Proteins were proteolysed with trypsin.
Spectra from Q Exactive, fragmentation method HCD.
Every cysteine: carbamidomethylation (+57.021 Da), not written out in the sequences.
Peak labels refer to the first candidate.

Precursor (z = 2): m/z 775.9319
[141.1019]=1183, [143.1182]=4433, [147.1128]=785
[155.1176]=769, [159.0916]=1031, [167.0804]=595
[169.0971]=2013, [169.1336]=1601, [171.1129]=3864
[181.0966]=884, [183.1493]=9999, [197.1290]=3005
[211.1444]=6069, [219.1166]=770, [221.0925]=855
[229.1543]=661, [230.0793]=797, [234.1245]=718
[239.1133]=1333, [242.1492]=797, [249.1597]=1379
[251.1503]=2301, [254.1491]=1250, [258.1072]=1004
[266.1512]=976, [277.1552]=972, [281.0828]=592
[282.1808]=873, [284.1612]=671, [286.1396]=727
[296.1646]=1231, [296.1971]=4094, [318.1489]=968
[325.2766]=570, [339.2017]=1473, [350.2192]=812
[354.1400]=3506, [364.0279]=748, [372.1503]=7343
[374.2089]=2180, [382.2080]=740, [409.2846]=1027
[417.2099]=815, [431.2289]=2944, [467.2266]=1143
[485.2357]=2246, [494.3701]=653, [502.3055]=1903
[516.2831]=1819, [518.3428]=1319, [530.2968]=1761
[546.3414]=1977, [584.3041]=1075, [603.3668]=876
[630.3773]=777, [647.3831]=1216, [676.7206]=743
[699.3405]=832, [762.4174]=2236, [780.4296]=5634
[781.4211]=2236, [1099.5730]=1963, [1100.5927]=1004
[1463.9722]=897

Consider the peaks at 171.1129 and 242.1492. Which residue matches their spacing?
Observed difference: 71.0363. Matching residue: alanine (A). Residue mass: 71.0371.

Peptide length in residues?
Its length is 15 residues.

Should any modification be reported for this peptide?
Nope.

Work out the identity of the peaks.
y3: 372.1503
y4: 485.2357
y5: 584.3041
y7: 780.4296
y10: 1099.5730
b2: 171.1129
b3: 242.1492
b4: 339.2017
y3-H2O: 354.1400
y4-H2O: 467.2266
y7-H2O: 762.4174
a2: 143.1182
int. GVP: 254.1491
int. API: 282.1808
int. VPV: 296.1971
int. VLH: 350.2192
int. PIY: 374.2089
int. YGVP: 417.2099
int. PIYG: 431.2289
int. PIYGV: 530.2968
int. PVVLH: 546.3414
int. PVVLHT: 647.3831

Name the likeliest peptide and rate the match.
AVAPIYGVPVVLHTD (high, 99%)

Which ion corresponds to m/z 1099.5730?
Peak m/z 1099.5730 -> y10: the last 10 residues (YGVPVVLHTD), charge 1+.

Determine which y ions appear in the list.
y3, y4, y5, y7 and y10.

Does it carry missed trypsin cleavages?
No, none.